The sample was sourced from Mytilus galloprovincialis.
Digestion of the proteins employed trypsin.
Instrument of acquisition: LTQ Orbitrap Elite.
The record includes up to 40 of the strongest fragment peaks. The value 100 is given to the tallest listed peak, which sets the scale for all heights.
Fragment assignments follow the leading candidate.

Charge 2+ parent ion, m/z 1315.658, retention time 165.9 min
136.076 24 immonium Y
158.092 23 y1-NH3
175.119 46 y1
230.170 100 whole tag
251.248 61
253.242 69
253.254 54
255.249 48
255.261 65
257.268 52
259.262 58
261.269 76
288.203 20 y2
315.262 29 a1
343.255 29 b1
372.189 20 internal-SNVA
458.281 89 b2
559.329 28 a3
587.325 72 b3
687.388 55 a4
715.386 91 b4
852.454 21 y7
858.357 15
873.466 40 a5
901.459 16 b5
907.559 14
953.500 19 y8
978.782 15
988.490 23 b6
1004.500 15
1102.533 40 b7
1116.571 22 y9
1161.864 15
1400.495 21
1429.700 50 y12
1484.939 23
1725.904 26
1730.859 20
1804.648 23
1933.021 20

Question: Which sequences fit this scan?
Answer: [TMT6plex]-LN[Deamidated]EQWSNVANQYTSSIYNIR
Assignment confidence: 0.99

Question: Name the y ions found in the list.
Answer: y1, y2, y7, y8, y9 and y12.

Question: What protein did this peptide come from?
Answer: VWFD domain-containing protein (MGAL_10B092382A, A0A8B6HNF8), residues 2449 to 2468; it is shared, with other genes numbering 2.